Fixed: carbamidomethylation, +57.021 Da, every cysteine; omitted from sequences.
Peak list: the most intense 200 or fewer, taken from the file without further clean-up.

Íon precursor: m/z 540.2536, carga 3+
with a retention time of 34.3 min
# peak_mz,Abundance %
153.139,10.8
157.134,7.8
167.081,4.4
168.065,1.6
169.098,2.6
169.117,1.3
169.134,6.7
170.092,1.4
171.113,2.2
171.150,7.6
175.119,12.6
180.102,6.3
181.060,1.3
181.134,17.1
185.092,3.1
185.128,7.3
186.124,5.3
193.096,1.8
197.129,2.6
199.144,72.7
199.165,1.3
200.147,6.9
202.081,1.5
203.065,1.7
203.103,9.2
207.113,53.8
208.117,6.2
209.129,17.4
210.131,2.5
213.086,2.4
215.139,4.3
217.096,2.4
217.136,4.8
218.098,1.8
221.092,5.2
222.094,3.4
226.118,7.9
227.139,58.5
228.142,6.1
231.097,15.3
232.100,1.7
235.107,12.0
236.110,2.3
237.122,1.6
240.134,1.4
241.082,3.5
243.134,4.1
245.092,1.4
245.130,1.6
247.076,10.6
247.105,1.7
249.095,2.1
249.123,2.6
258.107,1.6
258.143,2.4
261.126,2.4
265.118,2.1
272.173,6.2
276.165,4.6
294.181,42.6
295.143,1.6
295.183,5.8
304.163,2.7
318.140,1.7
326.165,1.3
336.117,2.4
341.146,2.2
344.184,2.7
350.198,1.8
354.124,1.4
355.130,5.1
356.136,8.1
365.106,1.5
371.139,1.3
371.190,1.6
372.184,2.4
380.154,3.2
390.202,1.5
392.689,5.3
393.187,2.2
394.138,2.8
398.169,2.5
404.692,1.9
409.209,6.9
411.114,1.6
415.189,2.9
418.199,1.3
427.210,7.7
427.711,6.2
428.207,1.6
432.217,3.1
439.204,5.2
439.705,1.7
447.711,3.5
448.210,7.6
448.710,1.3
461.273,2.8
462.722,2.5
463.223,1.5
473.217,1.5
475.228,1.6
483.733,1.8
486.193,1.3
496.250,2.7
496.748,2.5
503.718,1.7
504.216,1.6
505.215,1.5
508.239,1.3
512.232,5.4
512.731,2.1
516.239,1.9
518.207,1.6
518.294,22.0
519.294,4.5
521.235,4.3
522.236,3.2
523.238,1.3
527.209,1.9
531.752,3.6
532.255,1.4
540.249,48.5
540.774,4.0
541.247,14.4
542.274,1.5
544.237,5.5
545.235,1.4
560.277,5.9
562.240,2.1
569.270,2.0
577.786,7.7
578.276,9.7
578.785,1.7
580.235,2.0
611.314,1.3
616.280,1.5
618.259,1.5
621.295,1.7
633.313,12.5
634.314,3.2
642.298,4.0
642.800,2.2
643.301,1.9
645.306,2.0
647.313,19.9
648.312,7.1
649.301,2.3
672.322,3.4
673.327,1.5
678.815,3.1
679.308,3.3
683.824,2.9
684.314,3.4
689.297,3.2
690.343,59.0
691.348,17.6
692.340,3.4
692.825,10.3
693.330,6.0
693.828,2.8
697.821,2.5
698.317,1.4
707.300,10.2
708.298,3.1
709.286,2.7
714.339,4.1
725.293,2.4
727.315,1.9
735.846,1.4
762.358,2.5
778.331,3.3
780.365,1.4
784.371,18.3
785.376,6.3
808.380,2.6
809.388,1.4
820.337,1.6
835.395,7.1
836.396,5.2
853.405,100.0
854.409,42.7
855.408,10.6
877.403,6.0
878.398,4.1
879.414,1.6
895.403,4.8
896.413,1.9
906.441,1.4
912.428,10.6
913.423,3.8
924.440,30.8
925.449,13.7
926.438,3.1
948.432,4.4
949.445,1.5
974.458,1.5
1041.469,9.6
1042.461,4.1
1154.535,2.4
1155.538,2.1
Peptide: AYTELEQHSQQER (high)
Calculated mass: 1617.7383 Da
Precursor error: +0.4 ppm
Matched intensity: 26%
Bonds covered: 11 of 12
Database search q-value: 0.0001
Measured neutral mass: 1617.739 Da
Order not shown by the fragments: A1-Y2
Matched peaks: 175.119 y1 | 207.113 a2 | 208.117 a2 isotope | 217.096 b2-H2O | 235.107 b2 | 236.110 b2 isotope | 304.163 y2 | 318.140 b3-H2O | 371.190 int(LEQ) | 392.689 y6^2 | 393.187 y6^2 isotope | 415.189 y3-NH3 | 432.217 y3 | 447.711 y7-H2O^2 | 448.210 y7-NH3^2 | 448.710 y7-NH3^2 isotope | 512.232 y8-H2O^2 | 512.731 y8-H2O^2 isotope | 521.235 y8^2 | 540.249 p^3 | 542.274 y4-H2O | 560.277 y4 | 569.270 y9-NH3^2 | 577.786 y9^2 | 578.276 b5 | 642.298 y10^2 | 642.800 y10^2 isotope | 643.301 y10^2 2nd isotope | 647.313 y5 | 648.312 y5 isotope | 649.301 b11-H2O^2 | 683.824 y11-H2O^2 | 684.314 y11-NH3^2 | 692.825 y11^2 | 693.330 y11^2 isotope | 693.828 y11^2 2nd isotope | 784.371 y6 | 785.376 y6 isotope | 835.395 b7 | 836.396 b7 isotope | 895.403 y7-NH3 | 896.413 y7-NH3 isotope | 912.428 y7 | 1041.469 y8 | 1154.535 y9 | 1155.538 y9 isotope

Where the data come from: Sample from Bombyx mori. Recorded for this sample: material: whole animal; time: egg, freshly laid (white); stage: egg. Proteolysis was carried out with trypsin. MS instrument: Orbitrap Exploris 480 | fragmentation: HCD.